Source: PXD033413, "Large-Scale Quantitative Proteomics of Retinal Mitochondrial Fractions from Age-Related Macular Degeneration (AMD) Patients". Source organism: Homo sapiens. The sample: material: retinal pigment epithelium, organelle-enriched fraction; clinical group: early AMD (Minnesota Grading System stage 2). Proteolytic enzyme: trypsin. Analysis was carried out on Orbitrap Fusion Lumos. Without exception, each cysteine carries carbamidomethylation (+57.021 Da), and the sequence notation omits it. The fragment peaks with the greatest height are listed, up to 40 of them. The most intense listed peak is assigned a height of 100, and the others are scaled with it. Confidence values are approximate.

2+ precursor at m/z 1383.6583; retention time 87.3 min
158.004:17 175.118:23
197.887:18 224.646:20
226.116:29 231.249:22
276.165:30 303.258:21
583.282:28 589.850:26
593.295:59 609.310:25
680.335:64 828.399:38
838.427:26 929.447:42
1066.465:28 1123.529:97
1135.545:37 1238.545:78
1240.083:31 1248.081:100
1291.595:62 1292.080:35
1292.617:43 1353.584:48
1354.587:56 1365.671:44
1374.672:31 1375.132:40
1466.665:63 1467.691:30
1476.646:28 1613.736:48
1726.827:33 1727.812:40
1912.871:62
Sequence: ALSPQGTAQGELFLDDGHTFNYQTR (confidence 99%)
Chemical formula: C121H180N34O41
Error: -0.9 ppm
Matched intensity: 62%
Source protein: Neutral alpha-glucosidase AB (GANAB, Q14697)
Position in protein: 833-857
Protein's organism: Homo sapiens
Neutral mass: 2765.302 Da
Residues the ladder does not order: A1-L2, P4-Q5, G6-Q9, G10-E11, G17-H18, F20-Q23
Fragment ions:
- 175.118: y1
- 226.116: internal PQ
- 276.165: y2
- 583.282: internal PQGTAQ
- 828.399: y6
- 929.447: y7
- 1123.529: y9
- 1135.545: y20²⁺
- 1238.545: y10
- 1248.081: y22²⁺
- 1291.595: y23²⁺
- 1353.584: y11
- 1354.587: y11+i
- 1374.672: p-H2O²⁺
- 1375.132: p-NH3²⁺
- 1466.665: y12
- 1613.736: y13
- 1726.827: y14
- 1912.871: y16